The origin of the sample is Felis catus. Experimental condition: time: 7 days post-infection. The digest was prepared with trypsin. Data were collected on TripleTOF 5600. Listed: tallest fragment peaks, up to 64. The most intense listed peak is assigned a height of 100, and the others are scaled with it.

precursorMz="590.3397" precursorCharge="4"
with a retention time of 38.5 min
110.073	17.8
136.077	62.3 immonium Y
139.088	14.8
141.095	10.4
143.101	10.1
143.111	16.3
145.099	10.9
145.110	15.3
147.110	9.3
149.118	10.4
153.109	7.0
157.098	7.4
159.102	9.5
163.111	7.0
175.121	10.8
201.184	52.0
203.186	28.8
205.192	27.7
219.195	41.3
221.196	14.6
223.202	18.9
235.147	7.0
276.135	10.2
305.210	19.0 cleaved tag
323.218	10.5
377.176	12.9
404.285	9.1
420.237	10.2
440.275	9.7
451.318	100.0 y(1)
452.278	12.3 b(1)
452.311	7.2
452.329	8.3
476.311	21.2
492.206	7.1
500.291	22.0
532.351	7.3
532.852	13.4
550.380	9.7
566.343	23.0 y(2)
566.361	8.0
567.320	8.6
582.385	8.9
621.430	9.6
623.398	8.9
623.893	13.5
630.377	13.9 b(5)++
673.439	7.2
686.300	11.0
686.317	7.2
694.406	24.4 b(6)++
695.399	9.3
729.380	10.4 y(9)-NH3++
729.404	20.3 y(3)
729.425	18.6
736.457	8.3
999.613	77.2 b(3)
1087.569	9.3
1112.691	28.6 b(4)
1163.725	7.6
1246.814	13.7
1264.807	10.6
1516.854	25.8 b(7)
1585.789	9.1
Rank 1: [+304.2054]-FK[+304.2054]DIFQEIYDK[+304.2054], probability 0.99
Modified residues: an iTRAQ 8-plex tag on the N-terminus, an iTRAQ 8-plex tag on K2 and an iTRAQ 8-plex tag on K11
Molecular formula: C90[13C]21H172N23[15N]3O29
Monoisotopic mass: 2357.3399 Da
Precursor mass error: -4.3 ppm
Cleavages seen: 9 of 10
Organism: Felis catus